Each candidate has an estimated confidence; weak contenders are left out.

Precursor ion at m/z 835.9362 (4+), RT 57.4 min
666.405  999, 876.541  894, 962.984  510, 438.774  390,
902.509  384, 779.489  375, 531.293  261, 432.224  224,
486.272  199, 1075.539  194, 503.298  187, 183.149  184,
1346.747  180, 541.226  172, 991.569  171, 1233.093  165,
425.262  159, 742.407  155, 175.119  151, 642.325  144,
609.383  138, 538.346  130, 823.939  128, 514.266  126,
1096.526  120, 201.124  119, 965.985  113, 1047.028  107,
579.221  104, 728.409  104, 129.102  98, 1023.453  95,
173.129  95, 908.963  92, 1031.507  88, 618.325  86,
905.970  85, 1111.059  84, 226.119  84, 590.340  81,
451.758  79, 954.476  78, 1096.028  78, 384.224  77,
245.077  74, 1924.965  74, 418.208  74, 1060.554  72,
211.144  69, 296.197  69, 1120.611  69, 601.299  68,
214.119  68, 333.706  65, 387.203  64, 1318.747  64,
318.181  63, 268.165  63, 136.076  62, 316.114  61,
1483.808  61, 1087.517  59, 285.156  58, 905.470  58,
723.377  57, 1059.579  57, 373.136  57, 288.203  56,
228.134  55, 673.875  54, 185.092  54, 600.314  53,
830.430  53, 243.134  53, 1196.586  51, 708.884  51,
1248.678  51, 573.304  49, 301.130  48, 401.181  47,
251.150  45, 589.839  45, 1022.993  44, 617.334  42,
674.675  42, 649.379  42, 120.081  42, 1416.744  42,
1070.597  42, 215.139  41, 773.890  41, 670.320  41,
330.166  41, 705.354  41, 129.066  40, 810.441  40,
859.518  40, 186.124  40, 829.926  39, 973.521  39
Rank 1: KFILREDPAYLHYYDPAGAEDPLGAIHLR (99%)
Calculated monoisotopic mass: 3339.7040 Da
Mass error: +3.5 ppm
Bond coverage: 21 of 28
Order not fixed by the main ion series: K1-D7, P8-A9
Labelled peaks: immonium F at 120.081; int(AG) at 129.066; immonium Y at 136.076; y1 at 175.119; int(PL-CO) at 183.149; b3-H2O^2 at 186.124; int(PL) at 211.144; int(PAG) at 226.119; int(ED) at 245.077; int(LH) at 251.150; int(PLG) at 268.165; y2 at 288.203; int(HY) at 301.130; int(AED) at 316.114; y6^2 at 333.706; int(GAED) at 373.136; int(RED) at 401.181; y3 at 425.262; y8^2 at 438.774; b7^2 at 451.758; int(LRED) at 514.266; y4 at 538.346; int(PAGAED) at 541.226; int(HYYD) at 579.221; y5 at 609.383; b10^2 at 617.334; b15^3 at 642.325; y6-NH3 at 649.379; y6 at 666.405; b11^2 at 673.875; b16^3 at 674.675; y14^2 at 708.884; b12^2 at 742.407; y7 at 779.489; b13^2 at 823.939; y8-NH3 at 859.518; y8 at 876.541; b7 at 902.509; b14^2 at 905.470; b14^2+i at 905.970; b15-NH3^2 at 954.476; b15^2 at 962.984; y9 at 991.569; b17^2 at 1047.028; b9 at 1070.597; b18^2 at 1075.539; b19^2 at 1111.059; y10 at 1120.611; b21^2 at 1233.093; y12 at 1248.678; a11 at 1318.747; b11 at 1346.747; b12 at 1483.808; b15 at 1924.965

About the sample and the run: organism=Homo sapiens. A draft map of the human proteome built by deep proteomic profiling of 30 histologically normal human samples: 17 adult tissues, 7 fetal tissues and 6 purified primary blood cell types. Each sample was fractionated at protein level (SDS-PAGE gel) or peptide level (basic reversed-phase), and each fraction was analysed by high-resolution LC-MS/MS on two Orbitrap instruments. Protein cleavage by trypsin. Fragmented by HCD.